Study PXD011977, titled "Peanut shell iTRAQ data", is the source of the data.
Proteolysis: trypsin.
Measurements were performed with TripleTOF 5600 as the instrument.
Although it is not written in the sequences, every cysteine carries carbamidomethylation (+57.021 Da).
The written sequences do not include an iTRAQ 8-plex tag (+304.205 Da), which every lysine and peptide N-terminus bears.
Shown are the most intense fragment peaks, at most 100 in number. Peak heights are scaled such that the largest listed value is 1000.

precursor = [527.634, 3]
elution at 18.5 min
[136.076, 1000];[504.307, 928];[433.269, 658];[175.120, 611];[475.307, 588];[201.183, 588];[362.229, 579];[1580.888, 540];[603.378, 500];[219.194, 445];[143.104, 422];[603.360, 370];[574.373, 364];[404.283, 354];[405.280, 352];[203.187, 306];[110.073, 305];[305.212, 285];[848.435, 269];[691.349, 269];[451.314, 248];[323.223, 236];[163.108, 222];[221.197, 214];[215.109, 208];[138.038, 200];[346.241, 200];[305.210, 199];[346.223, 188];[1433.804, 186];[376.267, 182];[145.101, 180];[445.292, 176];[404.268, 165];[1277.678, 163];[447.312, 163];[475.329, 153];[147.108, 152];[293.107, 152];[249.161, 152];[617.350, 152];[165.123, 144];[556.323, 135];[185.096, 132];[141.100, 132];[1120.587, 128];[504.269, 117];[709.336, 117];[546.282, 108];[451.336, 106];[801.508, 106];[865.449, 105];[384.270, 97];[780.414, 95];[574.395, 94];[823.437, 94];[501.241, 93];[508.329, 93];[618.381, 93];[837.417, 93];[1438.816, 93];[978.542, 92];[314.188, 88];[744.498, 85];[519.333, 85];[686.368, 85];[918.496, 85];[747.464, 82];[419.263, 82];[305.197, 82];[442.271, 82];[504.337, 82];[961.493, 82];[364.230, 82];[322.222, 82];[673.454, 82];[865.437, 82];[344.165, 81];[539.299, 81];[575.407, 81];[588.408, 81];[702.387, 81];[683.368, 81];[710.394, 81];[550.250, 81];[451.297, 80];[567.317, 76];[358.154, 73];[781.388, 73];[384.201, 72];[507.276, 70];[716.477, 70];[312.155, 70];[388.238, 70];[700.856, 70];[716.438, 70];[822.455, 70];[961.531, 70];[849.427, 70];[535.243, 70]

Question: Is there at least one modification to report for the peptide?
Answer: No modification to report.

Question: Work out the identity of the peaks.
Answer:
y_1: 175.12
y_5: 702.39
y_6: 865.45
y_7: 978.54
y_8++: 539.30
b_1: 362.23
b_2: 433.27
b_3: 504.31
b_4: 603.38
y_2-NH3: 314.19
y_4-NH3: 556.32
y_6-NH3: 848.44
y_7-NH3: 961.49
a_2: 405.28
imm Y: 136.08
tag ion: 305.21

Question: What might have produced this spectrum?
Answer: GAAVIYEEIRR
ID confidence: 0.99
Also possible: none

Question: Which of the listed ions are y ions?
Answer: y1, y5, y6, y7 and y8.

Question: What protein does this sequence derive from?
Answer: ATP-dependent 6-phosphofructokinase (PFK, A0A445BU22), residues 194 to 204.

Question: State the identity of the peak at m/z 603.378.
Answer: m/z 603.378 is labelled b_4, which refers to the first 4 residues (GAAV), charge 1+.